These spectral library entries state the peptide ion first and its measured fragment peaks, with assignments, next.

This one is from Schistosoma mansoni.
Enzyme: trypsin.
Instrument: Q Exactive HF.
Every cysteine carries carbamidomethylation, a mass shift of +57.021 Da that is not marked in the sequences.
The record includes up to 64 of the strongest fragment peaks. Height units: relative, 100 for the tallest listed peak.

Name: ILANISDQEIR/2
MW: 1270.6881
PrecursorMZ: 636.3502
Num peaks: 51
88.040 4 D immonium
88.969 3
99.745 4
101.071 4 Q immonium
109.822 2
110.072 4
116.016 3
120.081 27
128.113 3
129.102 17
130.086 5
136.076 3
141.066 4
147.113 9
157.133 4
158.092 4 y1-NH3
165.199 3
170.567 3
173.128 6
175.119 19 y1
183.113 5
183.135 3
186.087 12 internal AN
187.072 3
199.180 58 a2
199.817 4
199.828 7
200.139 6
227.175 29 b2
249.123 5
258.143 4
278.313 3
288.203 22 y2
299.171 12 internal LAN
321.840 4
367.235 4
376.076 3
403.470 8
437.972 4
494.393 4
543.330 4
545.306 31 y4
585.406 5
593.834 4
646.249 5
660.329 8 y5
734.130 6
747.359 77 y6
860.446 33 y7
974.490 57 y8
1045.525 100 y9
Match confidence: firm